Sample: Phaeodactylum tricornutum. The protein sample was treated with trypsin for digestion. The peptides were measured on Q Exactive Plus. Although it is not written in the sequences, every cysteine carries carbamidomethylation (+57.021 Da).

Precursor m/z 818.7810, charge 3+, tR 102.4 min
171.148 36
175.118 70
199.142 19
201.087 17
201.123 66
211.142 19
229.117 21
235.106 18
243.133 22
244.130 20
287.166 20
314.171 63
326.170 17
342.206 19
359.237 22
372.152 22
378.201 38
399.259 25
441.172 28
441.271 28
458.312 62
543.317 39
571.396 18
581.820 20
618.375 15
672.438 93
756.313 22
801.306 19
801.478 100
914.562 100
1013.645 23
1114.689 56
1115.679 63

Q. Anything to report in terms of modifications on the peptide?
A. No modifications to list.

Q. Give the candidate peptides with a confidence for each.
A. VVDLLDAQDGAGWTVLETLVLAR
Confidence: very high
Alternatives: none

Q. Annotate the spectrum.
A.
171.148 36 a2
175.118 70 y1
199.142 19 b2
201.087 17 unknown
201.123 66 int. TV
211.142 19 unknown
229.117 21 int. DL
235.106 18 unknown
243.133 22 int. LE
244.130 20 unknown
287.166 20 unknown
314.171 63 b3
326.170 17 unknown
342.206 19 unknown
359.237 22 y3
372.152 22 int. AQDG
378.201 38 unknown
399.259 25 unknown
441.172 28 unknown
441.271 28 int. VDLL
458.312 62 y4
543.317 39 unknown
571.396 18 y5
581.820 20 unknown
618.375 15 unknown
672.438 93 y6
756.313 22 unknown
801.306 19 unknown
801.478 100 y7
914.562 100 y8
1013.645 23 y9
1114.689 56 y10
1115.679 63 unknown

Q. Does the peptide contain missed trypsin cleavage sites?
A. None present.

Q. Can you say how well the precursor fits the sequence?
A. Calculated m/z 818.7795 implies an error of +1.9 ppm.

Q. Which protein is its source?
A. Protein kinase domain-containing protein (PTTT1_LOCUS3039, A0A8J9WYT5), residues 381 to 403.

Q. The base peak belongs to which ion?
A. The peak at m/z 914.562 is assigned to y8, which represents the last 8 residues (LETLVLAR), charge 1+.